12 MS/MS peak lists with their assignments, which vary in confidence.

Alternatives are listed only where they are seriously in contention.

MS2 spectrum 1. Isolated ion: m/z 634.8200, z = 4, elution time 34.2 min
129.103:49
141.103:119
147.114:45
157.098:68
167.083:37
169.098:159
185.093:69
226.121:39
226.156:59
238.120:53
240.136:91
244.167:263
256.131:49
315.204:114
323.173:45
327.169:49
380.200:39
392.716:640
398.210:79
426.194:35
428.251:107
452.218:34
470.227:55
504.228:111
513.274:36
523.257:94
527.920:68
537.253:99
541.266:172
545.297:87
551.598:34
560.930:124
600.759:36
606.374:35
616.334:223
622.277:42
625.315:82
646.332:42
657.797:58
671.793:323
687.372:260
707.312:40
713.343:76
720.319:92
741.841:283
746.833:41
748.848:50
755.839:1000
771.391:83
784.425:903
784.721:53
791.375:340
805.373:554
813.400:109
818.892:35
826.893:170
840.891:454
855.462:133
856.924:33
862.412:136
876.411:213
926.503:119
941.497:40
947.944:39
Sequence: QQQKQAAAAAAAAAATAAWTGTTFTK via the M+1 peak
Chance of being right: 25%
Next best: QQQKQ(deam)AAAAAAAAAATAAWTGTTFTK 10%
A deamidated peptide is hard to tell from a heavier isotope of the unmodified one.
Peak assignments for the first candidate:
y1-H2O 129.103
y1 147.114
b20^2 941.497
b4 513.274

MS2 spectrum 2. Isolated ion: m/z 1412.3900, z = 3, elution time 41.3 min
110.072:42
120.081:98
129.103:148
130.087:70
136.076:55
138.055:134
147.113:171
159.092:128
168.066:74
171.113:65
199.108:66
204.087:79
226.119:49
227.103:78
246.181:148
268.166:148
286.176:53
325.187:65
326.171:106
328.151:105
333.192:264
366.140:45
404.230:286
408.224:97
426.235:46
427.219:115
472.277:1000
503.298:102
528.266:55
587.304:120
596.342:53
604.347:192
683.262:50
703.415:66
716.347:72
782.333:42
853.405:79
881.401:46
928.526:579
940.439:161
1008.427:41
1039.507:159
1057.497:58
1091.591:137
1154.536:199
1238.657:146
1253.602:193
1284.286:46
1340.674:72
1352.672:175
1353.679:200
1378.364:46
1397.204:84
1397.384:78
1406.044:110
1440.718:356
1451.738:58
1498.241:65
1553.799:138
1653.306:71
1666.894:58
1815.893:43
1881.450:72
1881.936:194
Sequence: ANPTVTLFPPSSEELQANKATLVC(cam)LISDFYPGAVTVAWK
Chance of being right: 90%
Next best: nothing close
Cleavages seen: 13 of 38; Residues the ladder does not order: A1-C24, P31-A33
Peak assignments:
y9 928.526
y13 1440.718
y3 404.230
y2 333.192
y12 1353.679
y5 604.347
y1 147.113
internal-ATL-H2O 268.166
y1-H2O 129.103
y11 1238.657
y14 1553.799
y10 1091.591
imm(W) 159.092
y4 503.298
imm(F) 120.081
y1-NH3 130.087
y6 703.415
internal-PGAV 325.187
y15 1666.894
imm(Y) 136.076
internal-ATL 286.176
internal-PGA 226.119
internal-PGAVT 426.235

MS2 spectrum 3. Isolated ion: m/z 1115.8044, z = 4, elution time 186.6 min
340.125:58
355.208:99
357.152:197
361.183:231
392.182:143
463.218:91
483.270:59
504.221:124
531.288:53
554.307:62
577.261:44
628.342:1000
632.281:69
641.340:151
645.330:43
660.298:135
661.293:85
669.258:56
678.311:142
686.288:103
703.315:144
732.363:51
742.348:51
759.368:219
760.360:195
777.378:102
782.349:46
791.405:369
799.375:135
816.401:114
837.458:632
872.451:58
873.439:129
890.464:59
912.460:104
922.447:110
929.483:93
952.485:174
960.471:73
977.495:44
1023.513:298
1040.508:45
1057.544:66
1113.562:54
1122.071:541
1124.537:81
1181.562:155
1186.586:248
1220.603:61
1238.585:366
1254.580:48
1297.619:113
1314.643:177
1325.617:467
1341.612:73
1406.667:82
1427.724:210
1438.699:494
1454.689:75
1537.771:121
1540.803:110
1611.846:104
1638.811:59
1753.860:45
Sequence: GIHETTFNSIMKC(cam)DVDIRKDLYANTVLSGGTTMYPGIADR
Chance of being right: 90%
Next best: nothing close
Cleavages seen: 14 of 39; Residues the ladder does not order: G1-C13, D14-Y22, A23-N24, G36-I37, A38-R40
Peak assignments:
y6 628.342
y14 1438.699
y13 1325.617
y7 791.405
y12 1238.585
y3 361.183
b13^2 760.360
y11 1181.562
internal-DLY 392.182
y15 1537.771
y8 922.447
y18^2 912.460
internal-DLYA 463.218
y10 1124.537
y16 1638.811
y5 531.288

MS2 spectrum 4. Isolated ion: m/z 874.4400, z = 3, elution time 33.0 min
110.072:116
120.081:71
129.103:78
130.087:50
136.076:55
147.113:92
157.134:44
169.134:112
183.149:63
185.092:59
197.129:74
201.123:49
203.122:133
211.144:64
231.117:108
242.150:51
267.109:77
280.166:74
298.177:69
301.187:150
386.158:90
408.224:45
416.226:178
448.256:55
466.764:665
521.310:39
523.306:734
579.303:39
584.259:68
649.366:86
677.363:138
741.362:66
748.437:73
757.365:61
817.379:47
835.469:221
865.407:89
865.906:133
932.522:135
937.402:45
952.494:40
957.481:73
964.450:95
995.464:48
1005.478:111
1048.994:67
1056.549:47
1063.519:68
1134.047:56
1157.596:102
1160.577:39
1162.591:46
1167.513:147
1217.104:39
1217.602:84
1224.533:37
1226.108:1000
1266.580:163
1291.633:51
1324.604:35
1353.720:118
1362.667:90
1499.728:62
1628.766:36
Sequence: (ac)-KALGISPFHEHAEVVFTANDSGPR
Chance of being right: 85%
Next best: K(ac)ALGISPFHEHAEVVFTANDSGPR 15%
Localization is not certain.
Cleavages seen: 14 of 23; Residues the ladder does not order: G4-I5, P7-H9, T17-D20, S21-R24
Peak assignments for the first candidate:
y23^2 1226.108
y4 416.226
imm(H) 110.072
y18^2 1005.478
y9 964.450
y13 1362.667
y23-NH3^2 1217.602
imm(F) 120.081
b6-NH3^2 298.177
y10 1063.519
y19^2 1048.994
y14-H2O^2 741.362
y14 1499.728
y21^2 1134.047
y12 1291.633
b2 242.150
y8 817.379
y11 1162.591
y23-H2O^2 1217.104
y15 1628.766

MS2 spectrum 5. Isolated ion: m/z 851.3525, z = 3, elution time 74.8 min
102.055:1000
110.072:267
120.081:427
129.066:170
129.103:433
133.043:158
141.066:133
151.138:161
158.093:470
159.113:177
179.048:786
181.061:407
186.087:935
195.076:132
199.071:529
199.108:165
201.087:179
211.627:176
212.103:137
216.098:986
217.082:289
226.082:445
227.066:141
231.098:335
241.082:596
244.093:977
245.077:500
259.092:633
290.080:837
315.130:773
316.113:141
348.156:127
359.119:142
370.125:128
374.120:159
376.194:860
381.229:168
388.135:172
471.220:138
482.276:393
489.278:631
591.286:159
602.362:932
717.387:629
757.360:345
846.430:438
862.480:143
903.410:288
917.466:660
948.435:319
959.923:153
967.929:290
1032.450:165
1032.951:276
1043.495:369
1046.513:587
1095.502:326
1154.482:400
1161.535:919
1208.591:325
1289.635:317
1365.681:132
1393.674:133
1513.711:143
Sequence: NEDEEEEEEEKDEAEDLLGRGS via the M+1 peak
Chance of being right: 90%
Next best: nothing close
Cleavages seen: 14 of 21; Residues the ladder does not order: N1-E2, G19-S22
Peak assignments:
imm(E) 102.055
a2 216.098
b2 244.093
y6 602.362
y11 1161.535
y4 376.194
y9 917.466
y5 489.278
y7 717.387
y10 1046.513
b2-H2O 226.082
y8 846.430
y20^2 1154.482
y12 1289.635
y17^2 967.929
y16^2 903.410
y18^2+i 1032.951
internal-EEE 388.135
y18^2 1032.450
internal-EDE 374.120
b3 359.119
b2-NH3 227.066
internal-DEA 316.113
internal-EEE-H2O 370.125

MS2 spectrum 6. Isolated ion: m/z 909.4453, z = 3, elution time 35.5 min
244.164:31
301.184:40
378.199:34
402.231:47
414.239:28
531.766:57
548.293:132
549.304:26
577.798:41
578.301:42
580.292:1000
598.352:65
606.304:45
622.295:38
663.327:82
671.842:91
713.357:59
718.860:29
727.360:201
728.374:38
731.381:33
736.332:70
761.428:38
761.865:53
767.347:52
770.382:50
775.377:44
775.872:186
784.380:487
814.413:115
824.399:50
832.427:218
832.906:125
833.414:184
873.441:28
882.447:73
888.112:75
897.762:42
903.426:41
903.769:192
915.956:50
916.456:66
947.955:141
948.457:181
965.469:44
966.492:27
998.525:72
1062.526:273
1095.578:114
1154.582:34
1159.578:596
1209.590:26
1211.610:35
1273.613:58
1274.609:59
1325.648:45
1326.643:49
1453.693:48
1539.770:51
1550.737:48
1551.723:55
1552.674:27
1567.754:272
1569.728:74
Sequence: KREPGYTPPGAGNQNPPGM(ox)YPVTGPK
Chance of being right: 99%
Next best: nothing close
Cleavages seen: 14 of 25; Residues the ladder does not order: K1-E3, P4-Y6, P8-A11, G18-Y20, P21-V22, P25-K26
Peak assignments:
y11^2 580.292
y11 1159.578
b15^2 784.380
y10 1062.526
b15 1567.754
b7 832.427
b14^2 727.360
prec-NH3^3 903.769
b15-NH3^2 775.872
b16^2+i 833.414
y19^2+i 948.457
y19^2 947.955
y11-CH4SO^2 548.293
b16^2 832.906
b7-H2O 814.413
y11-CH4SO 1095.578
b13^2 663.327
prec-CH4SO^3 888.112
y10-CH4SO 998.525
y19-CH4SO^2+i 916.456
y6 598.352
y12+i 1274.609
y12 1273.613
y10^2 531.766
b16-NH3^2 824.399
y19-CH4SO^2 915.956
b13+i 1326.643
b15-NH3 1550.737
y4 402.231
b13 1325.648
b12^2 606.304
b15-H2O^2 775.377
y9 965.469
b11^2+i 578.301
b11^2 577.798
y3 301.184
b12 1211.610
b11 1154.582
b6 731.381
y2 244.164
b3 414.239

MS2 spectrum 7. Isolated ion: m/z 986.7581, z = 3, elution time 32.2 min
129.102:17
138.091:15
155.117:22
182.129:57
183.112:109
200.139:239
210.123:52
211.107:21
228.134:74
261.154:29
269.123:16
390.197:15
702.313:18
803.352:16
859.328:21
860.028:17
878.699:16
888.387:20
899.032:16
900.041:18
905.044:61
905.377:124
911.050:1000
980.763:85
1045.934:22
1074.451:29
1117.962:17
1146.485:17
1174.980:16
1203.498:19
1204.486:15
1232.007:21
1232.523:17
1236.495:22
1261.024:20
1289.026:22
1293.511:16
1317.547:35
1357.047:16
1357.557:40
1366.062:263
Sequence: QVPGGGGGGGSGGGGGSGGGGSGGGRGAGGEENKENE
Chance of being right: 90%
Next best: nothing close
Cleavages seen: 12 of 36; Residues the ladder does not order: Q1-V2, G13-S17, G18-G23, G24-E37
Peak assignments:
y35^3 911.050
y35^2 1366.062
a2 200.139
prec-H2O^3 980.763
b2 228.134
b2-H2O 210.123
y35-NH3^2 1357.557
y34^2 1317.547
y26^2 1074.451
y33^2 1289.026
y25^2 1045.934
y31^2 1232.007
b2-NH3 211.107
y20^2 888.387
y30^2 1203.498
y14^2 702.313
y28^2 1146.485
y27^2 1117.962
y34^3 878.699
y35-H2O^2 1357.047
internal-PGGG 269.123
y29^2 1174.980

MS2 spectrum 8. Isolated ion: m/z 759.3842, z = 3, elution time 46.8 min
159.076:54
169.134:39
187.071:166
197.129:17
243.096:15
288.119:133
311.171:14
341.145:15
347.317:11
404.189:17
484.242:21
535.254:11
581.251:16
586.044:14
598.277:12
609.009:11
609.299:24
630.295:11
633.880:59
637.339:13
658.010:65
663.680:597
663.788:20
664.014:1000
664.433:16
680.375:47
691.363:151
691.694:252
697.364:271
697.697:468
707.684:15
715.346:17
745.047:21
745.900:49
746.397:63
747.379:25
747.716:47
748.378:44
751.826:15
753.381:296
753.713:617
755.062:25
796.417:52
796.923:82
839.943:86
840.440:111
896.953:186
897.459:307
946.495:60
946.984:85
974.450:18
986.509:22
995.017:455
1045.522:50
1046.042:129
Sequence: GETPVNSTMSIGQARKMVEQL
Chance of being right: 90%
Next best: nothing close
Cleavages seen: 8 of 20; Residues the ladder does not order: G1-E2, S10-L21
Peak assignments:
y18^3+i 664.014
prec-NH3^3 753.713
y18^3 663.680
y19^3+i 697.697
y18^2 995.017
y16^2+i 897.459
prec-H2O^3 753.381
y19^3 697.364
y16^2 896.953
b2 187.071
b3 288.119
y15^2+i 840.440
y15^2 839.943
y14^2+i 796.923
y13^2+i 746.397
y17^2 946.495
a2 159.076
y14^2 796.417
y19^2 1045.522
y13^2 745.900
y12^2 680.375
y18-NH3^2 986.509
b5 484.242
b6-NH3 581.251
internal-PVN 311.171
b6 598.277
internal-PVNSTM 630.295

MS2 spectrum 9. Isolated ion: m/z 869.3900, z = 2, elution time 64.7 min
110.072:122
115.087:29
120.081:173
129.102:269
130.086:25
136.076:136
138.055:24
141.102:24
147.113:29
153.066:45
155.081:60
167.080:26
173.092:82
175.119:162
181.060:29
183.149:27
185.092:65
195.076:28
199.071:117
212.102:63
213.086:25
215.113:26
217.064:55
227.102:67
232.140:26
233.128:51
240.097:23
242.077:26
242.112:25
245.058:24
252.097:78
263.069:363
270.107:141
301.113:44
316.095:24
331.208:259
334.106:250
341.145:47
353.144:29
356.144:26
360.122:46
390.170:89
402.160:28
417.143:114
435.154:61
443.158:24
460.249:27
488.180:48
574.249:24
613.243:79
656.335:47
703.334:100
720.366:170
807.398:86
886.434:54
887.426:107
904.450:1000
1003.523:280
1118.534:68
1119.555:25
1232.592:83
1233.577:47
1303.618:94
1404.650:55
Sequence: M(ox)DATANDVPSPYEVRG
Chance of being right: 99%
Next best: nothing close
Cleavages seen: 12 of 15; Residues the ladder does not order: M1-D2, P11-Y12, R15-G16
Peak assignments:
y8 904.450
b2 263.069
y9 1003.523
y3 331.208
b3 334.106
y6 720.366
b3-CH4SO 270.107
imm(Y) 136.076
b2-CH4SO 199.071
b4-H2O 417.143
y8-NH3 887.426
y6-NH3 703.334
y12 1303.618
y7 807.398
y11 1232.592
internal-AT 173.092
y10 1118.534
internal-PS 185.092
b4 435.154
internal-AT-H2O 155.081
y8-H2O 886.434
b5-H2O 488.180
internal-AND 301.113
internal-TAND 402.160
y4 460.249
y2-NH3 215.113
internal-PS-H2O 167.080
y2 232.140
b3-H2O 316.095
b2-H2O 245.058
internal-PSPYE 574.249

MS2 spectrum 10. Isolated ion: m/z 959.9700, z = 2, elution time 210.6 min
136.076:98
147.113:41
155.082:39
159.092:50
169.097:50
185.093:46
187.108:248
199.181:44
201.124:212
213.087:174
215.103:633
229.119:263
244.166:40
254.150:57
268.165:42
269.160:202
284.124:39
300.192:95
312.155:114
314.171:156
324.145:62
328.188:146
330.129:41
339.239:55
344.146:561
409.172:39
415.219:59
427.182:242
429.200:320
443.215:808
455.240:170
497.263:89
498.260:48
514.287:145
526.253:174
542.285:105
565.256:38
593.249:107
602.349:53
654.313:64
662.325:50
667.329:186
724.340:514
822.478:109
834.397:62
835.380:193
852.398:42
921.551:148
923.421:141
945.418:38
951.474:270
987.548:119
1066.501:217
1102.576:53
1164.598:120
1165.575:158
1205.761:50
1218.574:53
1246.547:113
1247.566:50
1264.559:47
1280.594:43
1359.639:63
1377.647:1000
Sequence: VDIDVPDVDVQGPDWHL
Chance of being right: 99%
Next best: nothing close
Cleavages seen: 13 of 16; Residues the ladder does not order: V1-D2, P13-D14, H16-L17
Peak assignments:
y12 1377.647
b4 443.215
b2 215.103
internal-DID 344.146
y6 724.340
internal-DVDV 429.200
y8 951.474
internal-DI 229.119
a2 187.108
internal-DVPD 427.182
y9 1066.501
internal-DI-CO 201.124
y2 269.160
y7-NH3 835.380
y5 667.329
internal-PDVDV 526.253
internal-PD 213.087
y3 455.240
y10 1165.575
internal-VDV 314.171
b3 328.188
a5 514.287
internal-DVP 312.155
b5 542.285
a3 300.192
internal-PDVDVQ 654.313
y12-H2O 1359.639
y7-H2O 834.397
internal-WH 324.145
a4 415.219
imm(W) 159.092
internal-PD-CO 185.093
y11 1280.594
y7 852.398
internal-DVD 330.129
internal-GP 155.082

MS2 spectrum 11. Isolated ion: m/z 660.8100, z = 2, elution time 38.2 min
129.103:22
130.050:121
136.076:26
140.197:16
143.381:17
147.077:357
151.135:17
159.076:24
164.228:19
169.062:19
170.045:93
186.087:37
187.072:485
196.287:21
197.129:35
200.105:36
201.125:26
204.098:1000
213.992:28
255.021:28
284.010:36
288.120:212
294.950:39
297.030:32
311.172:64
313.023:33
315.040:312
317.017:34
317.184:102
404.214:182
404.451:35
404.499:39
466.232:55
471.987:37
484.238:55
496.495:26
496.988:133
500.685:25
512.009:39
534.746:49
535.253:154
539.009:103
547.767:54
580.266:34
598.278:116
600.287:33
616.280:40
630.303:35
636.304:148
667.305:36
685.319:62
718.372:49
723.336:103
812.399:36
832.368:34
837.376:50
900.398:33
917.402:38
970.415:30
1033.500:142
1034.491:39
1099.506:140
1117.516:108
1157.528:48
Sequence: GETPVNSTMSIGQ
Chance of being right: 99%
Next best: nothing close
Cleavages seen: 10 of 12; Residues the ladder does not order: G1-E2, P4-V5
Peak assignments:
y2 204.098
b2 187.072
y1 147.077
b3 288.120
y4 404.214
y5 535.253
y6 636.304
y10 1033.500
b11-H2O 1099.506
y1-NH3 130.050
b6 598.278
b11 1117.516
y7 723.336
y3 317.184
internal-PVN 311.172
b7 685.319
b5-H2O 466.232
b5 484.238
y8 837.376
b12-NH3 1157.528
b9 917.402
y2-H2O 186.087
b7-H2O 667.305
internal-PV 197.129
b6-H2O 580.266
internal-SI 201.125
a2 159.076
b2-H2O 169.062

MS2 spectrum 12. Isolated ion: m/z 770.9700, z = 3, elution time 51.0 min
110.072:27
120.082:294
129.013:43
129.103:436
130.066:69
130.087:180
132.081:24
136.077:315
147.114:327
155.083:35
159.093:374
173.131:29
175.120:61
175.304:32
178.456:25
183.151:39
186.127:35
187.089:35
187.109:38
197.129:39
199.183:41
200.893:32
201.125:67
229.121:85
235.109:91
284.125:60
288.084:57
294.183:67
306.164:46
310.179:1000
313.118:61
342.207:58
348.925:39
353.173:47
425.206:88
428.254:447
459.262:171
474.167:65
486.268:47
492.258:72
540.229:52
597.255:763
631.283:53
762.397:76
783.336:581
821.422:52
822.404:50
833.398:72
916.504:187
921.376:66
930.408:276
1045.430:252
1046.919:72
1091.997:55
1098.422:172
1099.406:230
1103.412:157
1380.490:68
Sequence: (carb)-EC(cam)LSC(cam)IDC(cam)GKDFWGDDYK
Chance of being right: 90%
Next best: nothing close
Cleavages seen: 8 of 17; Residues the ladder does not order: E1-K10
Peak assignments:
y2 310.179
y5 597.255
y6 783.336
y1-H2O 129.103
imm(W) 159.093
y1 147.114
imm(Y) 136.077
imm(F) 120.082
y7 930.408
y8 1045.430
y1-NH3 130.087
y3 425.206
internal-ID 229.121
internal-LS 201.125
internal-WGDD 474.167
internal-GDD 288.084
y4 540.229
internal-GK 186.127
internal-LS-CO 173.131

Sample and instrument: The material is from Homo sapiens. Frag. method: HCD.